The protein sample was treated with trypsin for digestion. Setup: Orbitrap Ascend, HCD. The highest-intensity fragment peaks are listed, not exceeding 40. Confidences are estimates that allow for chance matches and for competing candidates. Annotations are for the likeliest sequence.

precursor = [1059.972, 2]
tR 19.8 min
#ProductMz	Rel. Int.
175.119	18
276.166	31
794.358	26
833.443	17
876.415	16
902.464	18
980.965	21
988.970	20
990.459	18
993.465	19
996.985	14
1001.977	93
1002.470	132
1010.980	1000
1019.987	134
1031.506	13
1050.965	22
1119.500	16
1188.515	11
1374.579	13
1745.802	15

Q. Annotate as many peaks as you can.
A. 175.119: y(1), 276.166: y(2), 876.415: y(8), 990.459: y(9), 1119.500: y(10), 833.443: b(5), 1188.515: y(11)-98, 1374.579: y(13)-98, 794.358: y(15)-98^2+, 902.464: b(6)-98, 1031.506: b(7)-98, 1745.802: b(14)-98, 1010.980: precursor-98^2+, 1050.965: precursor-18^2+

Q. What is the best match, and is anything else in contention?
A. (tmtpro)-EGRGES(ph)ENAGTNQETR
Probability correct: 0.99
Alternative assignments: none